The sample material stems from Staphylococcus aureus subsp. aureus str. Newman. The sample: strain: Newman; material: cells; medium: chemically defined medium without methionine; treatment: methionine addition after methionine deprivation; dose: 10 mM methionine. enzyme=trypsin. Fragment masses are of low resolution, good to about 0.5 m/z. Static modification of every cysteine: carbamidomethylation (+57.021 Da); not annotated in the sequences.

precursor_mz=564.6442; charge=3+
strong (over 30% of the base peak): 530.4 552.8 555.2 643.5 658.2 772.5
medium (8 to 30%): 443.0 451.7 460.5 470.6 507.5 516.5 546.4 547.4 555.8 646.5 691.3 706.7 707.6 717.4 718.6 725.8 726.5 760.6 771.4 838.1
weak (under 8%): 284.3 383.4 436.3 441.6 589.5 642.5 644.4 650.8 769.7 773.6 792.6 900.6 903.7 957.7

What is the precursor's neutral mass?
That works out to 1690.911 Da: (m/z − 1.00728) × 3.

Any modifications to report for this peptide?
Yes, the peptide carries a heavy SILAC label on K3 and a heavy SILAC label on K14.

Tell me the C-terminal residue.
K, that is, lysine.

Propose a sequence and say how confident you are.
QIK[+8.0142]VEEGQEIFVEK[+8.0142] - 99%

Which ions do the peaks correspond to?
y6 at 772.5; y5 at 643.5; y11^2+ at 658.2; y4 at 530.4; y12^2+ at 725.8; b13-H2O^2+ at 760.6; b6-NH3 at 718.6; b4-NH3 or b8^2+ at 460.5; b11-H2O^2+ at 646.5; b5-NH3 at 589.5; b13^2+ at 769.7; y3 at 383.4; y8 at 957.7; b7 at 792.6; y2 at 284.3; y6 iso1 at 773.6; y7 at 900.6; y5 iso1 at 644.4

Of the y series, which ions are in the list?
y2, y3, y4, y5, y6, y7, y8, y11 and y12.

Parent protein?
Large ribosomal subunit protein bL21 (rplU, A6QHI9), residues 11 to 24.